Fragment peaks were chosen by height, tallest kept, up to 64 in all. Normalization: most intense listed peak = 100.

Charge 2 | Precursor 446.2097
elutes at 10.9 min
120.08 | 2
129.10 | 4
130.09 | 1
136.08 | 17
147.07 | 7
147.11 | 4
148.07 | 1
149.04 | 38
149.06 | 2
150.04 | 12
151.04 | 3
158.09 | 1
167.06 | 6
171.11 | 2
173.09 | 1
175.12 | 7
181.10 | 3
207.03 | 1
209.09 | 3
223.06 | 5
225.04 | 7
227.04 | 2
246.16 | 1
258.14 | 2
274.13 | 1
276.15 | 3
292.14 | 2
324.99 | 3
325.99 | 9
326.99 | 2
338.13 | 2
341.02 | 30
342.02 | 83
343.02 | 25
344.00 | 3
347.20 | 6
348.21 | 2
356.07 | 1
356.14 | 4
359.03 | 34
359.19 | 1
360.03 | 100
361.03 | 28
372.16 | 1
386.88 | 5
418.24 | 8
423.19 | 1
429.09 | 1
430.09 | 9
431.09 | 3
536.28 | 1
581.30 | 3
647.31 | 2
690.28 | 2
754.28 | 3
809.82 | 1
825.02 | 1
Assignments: 147.11 is y1, 276.15 is y2, 423.19 is y3, 536.28 is y4, 129.10 is y1-H2O, 130.09 is y1-NH3, 258.14 is y2-H2O, 359.19 is y3-CH4SO, 647.31 is y5-H2O, 209.09 is b2-H2O, 338.13 is b3-H2O
Putative IDs: {"EPEIM(+15.99)EK": "good"}
Chemical formula: C37H62N8O15S; Calculated monoisotopic mass: 890.4055 Da; Explained intensity: 5%; Bond coverage: 4 of 6; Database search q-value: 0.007; Residues the ladder does not order: E1-E3

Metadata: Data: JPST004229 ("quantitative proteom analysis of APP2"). Organism of origin: Arabidopsis thaliana. The study examines how Rubisco large subunit (RbcL) in Arabidopsis is processed at its N-terminus by chloroplast aminopeptidases (MetAP1C, AMPP2) and the acetyltransferase GNAT7. It asks how disrupting this pathway affects Rubisco assembly, stimulation and stability. This dataset is a quantitative proteome analysis related to AMPP2. Enzyme used for proteolysis: trypsin. Mass spectrometer Orbitrap Exploris 480, fragmentation HCD.